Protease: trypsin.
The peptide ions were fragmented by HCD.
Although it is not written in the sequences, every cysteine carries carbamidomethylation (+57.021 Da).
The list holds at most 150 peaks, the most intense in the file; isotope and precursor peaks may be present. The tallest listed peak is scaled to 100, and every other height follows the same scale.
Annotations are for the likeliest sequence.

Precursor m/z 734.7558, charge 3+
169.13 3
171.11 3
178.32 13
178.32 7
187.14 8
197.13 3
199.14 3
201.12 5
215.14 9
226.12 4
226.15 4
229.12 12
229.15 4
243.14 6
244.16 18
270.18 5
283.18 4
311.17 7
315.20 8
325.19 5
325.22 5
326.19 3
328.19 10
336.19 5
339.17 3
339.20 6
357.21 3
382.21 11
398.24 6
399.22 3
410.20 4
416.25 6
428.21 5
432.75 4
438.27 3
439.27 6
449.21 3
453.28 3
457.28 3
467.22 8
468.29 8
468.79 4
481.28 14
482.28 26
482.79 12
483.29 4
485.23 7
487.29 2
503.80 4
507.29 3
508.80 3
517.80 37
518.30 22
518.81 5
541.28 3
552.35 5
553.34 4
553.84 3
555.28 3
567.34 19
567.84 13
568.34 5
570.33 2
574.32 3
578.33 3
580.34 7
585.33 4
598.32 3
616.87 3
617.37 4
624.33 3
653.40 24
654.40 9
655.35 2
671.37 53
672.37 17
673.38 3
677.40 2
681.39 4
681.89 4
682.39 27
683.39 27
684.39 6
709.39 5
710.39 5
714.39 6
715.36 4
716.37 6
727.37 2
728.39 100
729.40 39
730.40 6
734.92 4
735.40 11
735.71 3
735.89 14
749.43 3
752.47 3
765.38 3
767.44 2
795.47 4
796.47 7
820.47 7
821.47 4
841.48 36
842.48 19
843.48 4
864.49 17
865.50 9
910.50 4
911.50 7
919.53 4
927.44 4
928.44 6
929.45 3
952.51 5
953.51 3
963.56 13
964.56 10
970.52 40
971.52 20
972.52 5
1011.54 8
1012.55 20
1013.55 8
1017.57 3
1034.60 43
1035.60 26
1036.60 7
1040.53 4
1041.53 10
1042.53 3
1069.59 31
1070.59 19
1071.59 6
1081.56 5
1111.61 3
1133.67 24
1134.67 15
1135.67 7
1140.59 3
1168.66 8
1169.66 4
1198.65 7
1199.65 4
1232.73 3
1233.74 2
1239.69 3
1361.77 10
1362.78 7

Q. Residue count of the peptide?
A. Number of residues: 23.

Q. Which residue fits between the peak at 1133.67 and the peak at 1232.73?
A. The difference is 99.06, which corresponds to valine (V), residue mass 99.07.

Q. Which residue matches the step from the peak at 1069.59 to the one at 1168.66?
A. The gap amounts to 99.07; the matching residue is valine (V) at residue mass 99.07.

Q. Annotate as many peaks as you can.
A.
- 244.16: y(2) +PK
- 315.20: y(3) +A
- 416.25: y(4) +T
- 487.29: y(5) +A
- 574.32: y(6) +S
- 671.37: y(7) +P
- 336.19: y(7)²⁺
- 728.39: y(8) +G
- 841.48: y(9) +L
- 970.52: y(10) +E
- 1069.59: y(11) +V
- 1168.66: y(12) +V
- 1239.69: y(13) +A
- 215.14: b(2) +TL
- 457.28: b(4) +NK
- 653.40: b(6) +PV
- 864.49: b(9) +PGG
- 432.75: b(9)²⁺
- 963.56: b(10) +V
- 482.28: b(10)²⁺
- 1034.60: b(11) +A
- 517.80: b(11)²⁺
- 1133.67: b(12) +V
- 567.34: b(12)²⁺
- 1232.73: b(13) +V
- 616.87: b(13)²⁺
- 1361.77: b(14) +E
- 681.39: b(14)²⁺
- 226.15: y(2)-H2O
- 398.24: y(4)-H2O
- 399.22: y(4)-NH3
- 952.51: y(10)-H2O
- 197.13: b(2)-H2O
- 311.17: b(3)-H2O
- 439.27: b(4)-H2O
- 1017.57: b(11)-NH3
- 508.80: b(11)-H2O²⁺
- 187.14: a(2)
- 171.11: internal VA
- 199.14: internal VV
- 201.12: internal VE-CO
- 229.12: internal VE
- 243.14: internal NK
- 270.18: internal VAV
- 325.22: internal KPV
- 328.19: internal VVE
- 382.21: internal PGGVA
- 428.21: internal PSATA
- 453.28: internal LNKP
- 481.28: internal PGGVAV
- 507.29: internal PVPGGV
- 482.79: b(10)²⁺ M+1
- 483.29: b(10)²⁺ M+2
- 518.30: b(11)²⁺ M+1
- 518.81: b(11)²⁺ M+2
- 567.84: b(12)²⁺ M+1
- 568.34: b(12)²⁺ M+2
- 617.37: b(13)²⁺ M+1
- 654.40: b(6) M+1
- 672.37: y(7) M+1
- 673.38: y(7) M+2
- 681.89: b(14)²⁺ M+1
- 729.40: y(8) M+1
- 730.40: y(8) M+2
- 842.48: y(9) M+1
- 843.48: y(9) M+2
- 865.50: b(9) M+1
- 953.51: y(10)-H2O M+1
- 964.56: b(10) M+1
- 971.52: y(10) M+1
- 972.52: y(10) M+2
- 1035.60: b(11) M+1
- 1036.60: b(11) M+2
- 1070.59: y(11) M+1
- 1071.59: y(11) M+2
- 1134.67: b(12) M+1
- 1135.67: b(12) M+2
- 1169.66: y(12) M+1
- 1233.74: b(13) M+1
- 1362.78: b(14) M+1

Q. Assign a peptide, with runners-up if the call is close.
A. TLNKPVPGGVAVVELGPSATAPK - almost certain

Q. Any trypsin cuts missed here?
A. It has none.

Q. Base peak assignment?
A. The m/z 728.39 peak is y(8), meaning the last 8 residues (GPSATAPK), charge 1+.

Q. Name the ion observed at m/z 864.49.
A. You are looking at b(9) at m/z 864.49, which corresponds to the first 9 residues (TLNKPVPGG), charge 1+.